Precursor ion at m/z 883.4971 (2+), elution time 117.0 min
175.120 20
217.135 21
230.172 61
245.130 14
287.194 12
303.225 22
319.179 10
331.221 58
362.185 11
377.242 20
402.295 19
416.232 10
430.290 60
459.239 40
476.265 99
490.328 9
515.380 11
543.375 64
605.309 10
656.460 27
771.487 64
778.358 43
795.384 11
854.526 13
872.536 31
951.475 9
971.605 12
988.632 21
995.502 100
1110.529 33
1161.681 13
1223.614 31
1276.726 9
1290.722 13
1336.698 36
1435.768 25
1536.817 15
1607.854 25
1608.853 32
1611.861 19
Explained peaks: y8 at 995.502; y4 at 476.265; b5 at 771.487; b3 at 543.375; cleaved tag at 230.172; b2 at 430.290; b1 at 331.221; y6-NH3 at 778.358; y4-NH3 at 459.239; y11 at 1336.698; y9 at 1110.529; y10 at 1223.614; b6 at 872.536; b4 at 656.460; y12 at 1435.768; a1 at 303.225; int. PF-CO at 217.135; y1 at 175.120; a2 at 402.295; int. PF at 245.130; b6-H2O at 854.526; b8 at 1161.681; b9 at 1290.722; b7 at 971.605; y3-NH3 at 362.185; y6 at 795.384; a3 at 515.380; y5 at 605.309
Putative peptide: [TMT6plex]-TVLIDTVW[Trp->Kynurenin]EPFGR
Confidence: 90%
Modifications: a TMT 6/10/11-plex tag on the N-terminus and oxidation to kynurenine on W8
Monoisotopic mass: 1764.9613 Da
Matched intensity: 83%
Backbone bonds with an ion: 10 of 12
Taxon: Desulfitobacterium hafniense
Order not shown by the fragments: P10-G12

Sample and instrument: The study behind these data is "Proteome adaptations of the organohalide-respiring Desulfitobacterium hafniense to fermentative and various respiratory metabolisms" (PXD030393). The sample originates from Desulfitobacterium hafniense DCB-2. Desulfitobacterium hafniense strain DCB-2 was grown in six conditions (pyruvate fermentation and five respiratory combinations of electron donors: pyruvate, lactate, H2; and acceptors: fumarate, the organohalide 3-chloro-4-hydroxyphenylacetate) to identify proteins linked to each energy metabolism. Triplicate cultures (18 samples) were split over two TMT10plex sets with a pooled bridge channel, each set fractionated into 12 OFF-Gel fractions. Conditions of this sample: strain: DCB-2; material: cells; extract: OFF-Gel peptide fraction; fraction: 02. Digestion protease: trypsin. MS2 spectra: HCD, acquired on Orbitrap Fusion Lumos.